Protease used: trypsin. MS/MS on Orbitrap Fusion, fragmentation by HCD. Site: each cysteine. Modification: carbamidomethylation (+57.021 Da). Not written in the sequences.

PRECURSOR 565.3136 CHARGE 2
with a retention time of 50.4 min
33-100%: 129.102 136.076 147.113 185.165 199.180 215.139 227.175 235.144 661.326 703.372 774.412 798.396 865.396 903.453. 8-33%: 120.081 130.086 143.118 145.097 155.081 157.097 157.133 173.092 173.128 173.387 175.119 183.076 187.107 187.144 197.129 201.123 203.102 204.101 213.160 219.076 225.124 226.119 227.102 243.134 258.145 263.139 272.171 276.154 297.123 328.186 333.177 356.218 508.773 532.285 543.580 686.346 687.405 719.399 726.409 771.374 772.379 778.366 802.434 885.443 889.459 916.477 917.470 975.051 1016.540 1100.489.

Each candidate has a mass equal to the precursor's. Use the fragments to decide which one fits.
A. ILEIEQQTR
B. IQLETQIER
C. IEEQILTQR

Option A: ILEIEQQTR. Looking at matched b and y ions, we get 10 for A, 3 for B and 5 for C.

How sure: very high
Ions assigned: 175.12 y1, 199.18 a2, 227.18 b2, 356.22 b3, 508.77 y8^2, 532.29 y4, 661.33 y5, 726.41 b6, 774.41 y6, 885.44 y7-H2O, 903.45 y7, 1016.54 y8